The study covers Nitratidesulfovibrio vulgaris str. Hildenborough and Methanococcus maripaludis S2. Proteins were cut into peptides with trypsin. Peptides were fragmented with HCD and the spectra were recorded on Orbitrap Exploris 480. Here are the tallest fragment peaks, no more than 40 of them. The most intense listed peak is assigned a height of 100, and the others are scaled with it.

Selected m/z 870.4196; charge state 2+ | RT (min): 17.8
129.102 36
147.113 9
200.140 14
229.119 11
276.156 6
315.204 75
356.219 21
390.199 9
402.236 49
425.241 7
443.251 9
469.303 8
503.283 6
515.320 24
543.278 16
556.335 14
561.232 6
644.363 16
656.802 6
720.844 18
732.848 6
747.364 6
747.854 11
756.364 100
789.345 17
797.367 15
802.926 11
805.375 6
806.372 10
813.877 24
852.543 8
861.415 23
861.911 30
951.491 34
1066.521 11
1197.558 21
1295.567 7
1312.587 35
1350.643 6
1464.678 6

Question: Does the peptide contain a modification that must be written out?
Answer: No, none to report.

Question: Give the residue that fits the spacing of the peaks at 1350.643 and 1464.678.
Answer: gap=114.035; residue=asparagine (N); residue mass=114.043

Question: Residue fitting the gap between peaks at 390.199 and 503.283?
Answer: The spacing comes out at 113.084. That corresponds to leucine or isoleucine (L/I), residue mass 113.084.

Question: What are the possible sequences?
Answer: IDAKDMDYRELNEK (confidence 0.99)

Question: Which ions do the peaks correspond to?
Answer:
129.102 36 y1-H2O
147.113 9 y1
200.140 14 AK internal
229.119 11 b2
276.156 6 y2
315.204 75 unknown
356.219 21 unknown
390.199 9 y3
402.236 49 unknown
425.241 7 unknown
443.251 9 unknown
469.303 8 unknown
503.283 6 y4
515.320 24 unknown
543.278 16 b5
556.335 14 unknown
561.232 6 unknown
644.363 16 unknown
656.802 6 y10++
720.844 18 y11++
732.848 6 b12++
747.364 6 y12-H2O++
747.854 11 y12-NH3++
756.364 100 y12++
789.345 17 b7
797.367 15 b13++
802.926 11 unknown
805.375 6 unknown
806.372 10 unknown
813.877 24 y13++
852.543 8 unknown
861.415 23 parent-H2O++
861.911 30 parent-NH3++
951.491 34 y7
1066.521 11 y8
1197.558 21 y9
1295.567 7 y10-NH3
1312.587 35 y10
1350.643 6 b11
1464.678 6 b12

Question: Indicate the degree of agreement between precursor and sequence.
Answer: The deviation from the calculated m/z of 870.4171 is +2.9 ppm.

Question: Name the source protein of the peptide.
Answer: Glutamate synthase large subunit archaeal subunit 3 (MMP0082, Q6M136, Methanococcus maripaludis), residues 13 to 26.

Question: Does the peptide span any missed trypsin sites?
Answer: 2, namely after K4 and R9.

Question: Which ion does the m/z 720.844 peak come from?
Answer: Peak m/z 720.844 -> y11++: the last 11 residues (KDMDYRELNEK), charge 2+.